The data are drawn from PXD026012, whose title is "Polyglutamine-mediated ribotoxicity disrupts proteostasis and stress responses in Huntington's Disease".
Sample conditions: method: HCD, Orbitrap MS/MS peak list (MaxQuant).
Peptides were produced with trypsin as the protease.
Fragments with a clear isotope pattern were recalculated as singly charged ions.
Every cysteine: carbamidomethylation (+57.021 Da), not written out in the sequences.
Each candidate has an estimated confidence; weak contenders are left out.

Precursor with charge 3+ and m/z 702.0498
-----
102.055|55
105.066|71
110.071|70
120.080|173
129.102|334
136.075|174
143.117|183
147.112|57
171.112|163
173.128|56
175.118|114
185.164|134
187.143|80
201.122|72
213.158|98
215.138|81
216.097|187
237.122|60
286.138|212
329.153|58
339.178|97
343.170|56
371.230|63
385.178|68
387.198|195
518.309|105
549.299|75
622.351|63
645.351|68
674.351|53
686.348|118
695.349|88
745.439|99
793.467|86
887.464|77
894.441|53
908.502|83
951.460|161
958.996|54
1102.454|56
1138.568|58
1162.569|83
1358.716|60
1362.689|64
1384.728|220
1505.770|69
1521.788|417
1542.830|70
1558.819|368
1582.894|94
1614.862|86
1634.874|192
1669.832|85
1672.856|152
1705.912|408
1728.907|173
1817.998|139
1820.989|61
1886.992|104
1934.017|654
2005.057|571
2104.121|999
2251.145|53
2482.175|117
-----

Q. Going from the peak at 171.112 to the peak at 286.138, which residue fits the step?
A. It works out to 115.026, which fits aspartate (D) (residue mass 115.027).

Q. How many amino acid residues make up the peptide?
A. 18 residues in total.

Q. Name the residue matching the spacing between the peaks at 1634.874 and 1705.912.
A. Gap of 71.038 observed, consistent with residue mass 71.037 for alanine (A).

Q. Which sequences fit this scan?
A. {"VADIALHYANKYNIMLVR": "high, 99%"}

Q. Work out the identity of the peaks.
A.
imm(H)	110.071
imm(Y)	136.075
a2	143.117
b2	171.112
y1	175.118
b3	286.138
y4	518.309
y6	745.439
y7	908.502
y16-17^2	958.996
y11	1384.728
y12	1521.788
y13	1634.874
y14	1705.912
y16	1934.017
y17	2005.057
p	2104.121

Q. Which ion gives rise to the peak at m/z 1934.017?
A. The peak at m/z 1934.017 is the ion y16, which here means the last 16 residues (DIALHYANKYNIMLVR), charge 1+.

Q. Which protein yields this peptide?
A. T-complex protein 1 subunit theta (Cct8, P42932, Mus musculus), residues 297 to 314; the same sequence is also encoded elsewhere (other genes: 1).

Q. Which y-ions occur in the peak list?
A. y1, y4, y6, y7, y11, y12, y13, y14, y16 and y17.

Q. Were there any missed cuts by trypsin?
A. The missed-cleavage count is 1, with no cut after K11.